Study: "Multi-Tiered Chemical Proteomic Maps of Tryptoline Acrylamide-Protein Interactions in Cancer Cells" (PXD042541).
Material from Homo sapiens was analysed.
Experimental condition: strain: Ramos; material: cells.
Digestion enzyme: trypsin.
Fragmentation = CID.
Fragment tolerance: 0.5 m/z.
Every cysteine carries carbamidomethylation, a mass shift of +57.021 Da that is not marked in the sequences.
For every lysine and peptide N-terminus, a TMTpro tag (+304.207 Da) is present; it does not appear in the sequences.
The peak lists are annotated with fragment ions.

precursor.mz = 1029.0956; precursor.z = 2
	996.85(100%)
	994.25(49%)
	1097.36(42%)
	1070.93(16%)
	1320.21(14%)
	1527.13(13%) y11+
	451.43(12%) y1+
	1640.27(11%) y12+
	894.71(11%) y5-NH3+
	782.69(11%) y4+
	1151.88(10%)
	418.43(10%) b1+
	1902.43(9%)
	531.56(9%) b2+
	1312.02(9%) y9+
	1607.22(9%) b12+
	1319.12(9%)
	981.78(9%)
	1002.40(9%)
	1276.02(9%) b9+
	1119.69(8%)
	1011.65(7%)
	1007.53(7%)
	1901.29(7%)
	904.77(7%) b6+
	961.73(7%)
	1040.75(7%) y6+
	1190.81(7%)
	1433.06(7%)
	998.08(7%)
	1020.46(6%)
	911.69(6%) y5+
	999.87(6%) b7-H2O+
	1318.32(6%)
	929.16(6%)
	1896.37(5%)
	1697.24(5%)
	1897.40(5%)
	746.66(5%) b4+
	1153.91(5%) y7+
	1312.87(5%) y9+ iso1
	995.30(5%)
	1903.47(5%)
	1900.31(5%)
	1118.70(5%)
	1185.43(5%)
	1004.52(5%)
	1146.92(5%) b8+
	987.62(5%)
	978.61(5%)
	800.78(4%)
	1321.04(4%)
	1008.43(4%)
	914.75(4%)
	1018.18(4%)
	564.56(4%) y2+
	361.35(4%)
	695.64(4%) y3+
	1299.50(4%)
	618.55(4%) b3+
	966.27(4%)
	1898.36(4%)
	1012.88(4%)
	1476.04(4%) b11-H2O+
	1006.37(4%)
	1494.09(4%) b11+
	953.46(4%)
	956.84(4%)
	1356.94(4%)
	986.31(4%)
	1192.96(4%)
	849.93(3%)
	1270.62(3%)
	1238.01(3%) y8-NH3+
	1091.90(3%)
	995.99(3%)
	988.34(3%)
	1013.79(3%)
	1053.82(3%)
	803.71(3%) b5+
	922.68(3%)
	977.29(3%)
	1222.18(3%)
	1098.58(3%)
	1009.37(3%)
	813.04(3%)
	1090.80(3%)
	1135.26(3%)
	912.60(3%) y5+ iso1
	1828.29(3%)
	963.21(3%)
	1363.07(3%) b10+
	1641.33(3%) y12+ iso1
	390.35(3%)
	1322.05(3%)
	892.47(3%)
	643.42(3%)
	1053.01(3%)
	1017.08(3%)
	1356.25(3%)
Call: LISQGTIEESMLK
Confidence: confident, 99%
Modified residues: only the fixed ones; Molecular formula: C78[13C]14H159N17[15N]4O28S; Theoretical neutral mass: 2056.1735 Da; Share of listed intensity explained: 26%; Backbone bonds with an ion: 12 of 12; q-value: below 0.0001; From protein: SWI/SNF-related matrix-associated actin-dependent regulator of chromatin subfamily A containing DEAD/H box 1 (SMARCAD1, Q9H4L7); Species: Homo sapiens; Precursor neutral mass: 2056.177 Da; Order not fixed by the main ion series: none